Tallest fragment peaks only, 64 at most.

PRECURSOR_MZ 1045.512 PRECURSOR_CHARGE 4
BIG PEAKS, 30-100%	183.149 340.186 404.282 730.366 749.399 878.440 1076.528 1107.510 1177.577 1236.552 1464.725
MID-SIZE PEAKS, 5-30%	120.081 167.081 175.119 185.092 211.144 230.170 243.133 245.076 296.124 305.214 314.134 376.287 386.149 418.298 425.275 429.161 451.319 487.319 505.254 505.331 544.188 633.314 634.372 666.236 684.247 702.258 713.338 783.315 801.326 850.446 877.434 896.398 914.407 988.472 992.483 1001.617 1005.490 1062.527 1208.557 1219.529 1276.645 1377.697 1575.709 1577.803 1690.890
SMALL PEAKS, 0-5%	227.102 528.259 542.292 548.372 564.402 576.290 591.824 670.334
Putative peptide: (tmtpro)-VTEDENDEPIEIPSEDDGTVLLSTVTAQFPGAC(cam)GLR
Estimated probability: 0.99
Other possibilities: n/a
PTMs: a TMTpro tag on the N-terminus and carbamidomethylation on C33
Elemental formula: C172[13C]7H285N43[15N]2O67S
Matched intensity: 87%
Bonds covered: 22 of 35
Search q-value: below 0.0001
Source protein: TAR DNA-binding protein 43 (Tardbp, Q921F2)
Residues: 7-42
Organism: Mus musculus
Residues the ladder does not order: P9-V20, C33-L35
Fragment assignments: 1236.552 is b8, 730.366 is y7, 1107.510 is b7, 1177.577 is y11, 183.149 is int PI-CO, 878.440 is b5, 749.399 is b4, 340.186 is int EPI, 1464.725 is y14, 1076.528 is y10, 404.282 is b1, 211.144 is int PI, 1690.890 is y16, 634.372 is b3, 1005.490 is y9, 877.434 is y8, 1276.645 is y12, 1577.803 is y15, 544.188 is int PSEDD, 429.161 is int PSED, 992.483 is b6, 175.119 is y1, 245.076 is int ED, 505.331 is b2, 1208.557 is a8, 305.214 is whole tag, 713.338 is y7-NH3, 296.124 is int PSE-H2O, 988.472 is y9-NH3, 850.446 is a5, 120.081 is imm(F), 633.314 is y6, 314.134 is int PSE, 185.092 is int PS, 167.081 is int PS-H2O, 1377.697 is y13, 376.287 is a1, 505.254 is y4, 386.149 is int PGAC(cam), 243.133 is int IE, 487.319 is b2-H2O, 1219.529 is b8-NH3, 227.102 is int EP, 576.290 is y5

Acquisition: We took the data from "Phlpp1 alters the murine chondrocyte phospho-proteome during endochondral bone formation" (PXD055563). The sample analysed here came from Mus musculus. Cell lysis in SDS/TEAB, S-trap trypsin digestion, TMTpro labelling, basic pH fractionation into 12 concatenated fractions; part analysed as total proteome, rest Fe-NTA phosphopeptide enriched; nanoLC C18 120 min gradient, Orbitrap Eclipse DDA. The proteins underwent trypsin digestion.